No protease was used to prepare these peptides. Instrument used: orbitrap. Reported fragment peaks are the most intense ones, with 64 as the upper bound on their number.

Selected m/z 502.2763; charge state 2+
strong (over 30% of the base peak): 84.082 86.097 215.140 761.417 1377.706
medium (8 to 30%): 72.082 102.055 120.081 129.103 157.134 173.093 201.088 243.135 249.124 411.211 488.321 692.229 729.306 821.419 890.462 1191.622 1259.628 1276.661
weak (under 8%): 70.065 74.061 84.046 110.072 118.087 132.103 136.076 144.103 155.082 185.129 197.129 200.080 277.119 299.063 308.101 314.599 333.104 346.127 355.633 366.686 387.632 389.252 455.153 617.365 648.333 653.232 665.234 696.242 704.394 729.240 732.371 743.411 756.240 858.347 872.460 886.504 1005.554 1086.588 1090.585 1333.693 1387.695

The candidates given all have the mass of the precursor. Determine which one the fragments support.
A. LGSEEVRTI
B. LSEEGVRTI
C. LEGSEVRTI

C

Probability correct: 0.99
Fragment assignments: 72.082 (imm. V) | 74.061 (imm. T) | 84.046 (imm. E-H2O) | 86.097 (imm. L/I) | 102.055 (imm. E) | 132.103 (y1) | 215.140 (a2) | 243.135 (b2) | 389.252 (y3) | 488.321 (y4) | 617.365 (y5) | 704.394 (y6) | 743.411 (y7-H2O) | 761.417 (y7) | 890.462 (y8)